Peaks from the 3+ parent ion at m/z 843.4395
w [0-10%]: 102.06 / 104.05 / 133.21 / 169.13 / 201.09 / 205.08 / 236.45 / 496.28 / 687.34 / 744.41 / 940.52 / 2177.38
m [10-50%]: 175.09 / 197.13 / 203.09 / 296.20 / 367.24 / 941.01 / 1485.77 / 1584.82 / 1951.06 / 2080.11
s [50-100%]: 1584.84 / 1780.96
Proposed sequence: TINIHRPFMFDLVPVVAEIMAD
Certainty: 90%
PTMs: none; Chemical formula: C116H182N28O31S2; Share of listed intensity explained: 85%; Bond coverage: 7 of 21; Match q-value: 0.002; Protein match: Alanine--tRNA ligase (alaS, O34526); Taxon: Bacillus subtilis; Neutral mass: 2527.297 Da; Termini: one end was not made by the enzyme; Residues whose order the peaks leave open: T1-L12, P14-V15, I19-M20, A21-D22
Peaks accounted for: 102.06 [imm. E] | 104.05 [imm. M] | 175.09 [MA-CO internal] | 197.13 [b2-H2O] | 201.09 [AE internal] | 203.09 [MA internal] | 205.08 [y2] | 296.20 [VPV internal] | 367.24 [PVVA internal] | 496.28 [PVVAE internal] | 940.52 [b16++] | 1485.77 [b12] | 1584.84 [b13] | 1780.96 [b15] | 1951.06 [b17] | 2080.11 [b18]

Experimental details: The analysed material came from Bacillus subtilis subsp. subtilis str. 168. Recorded for this sample: strain: 168. The proteins underwent trypsin digestion. MS used: Q Exactive.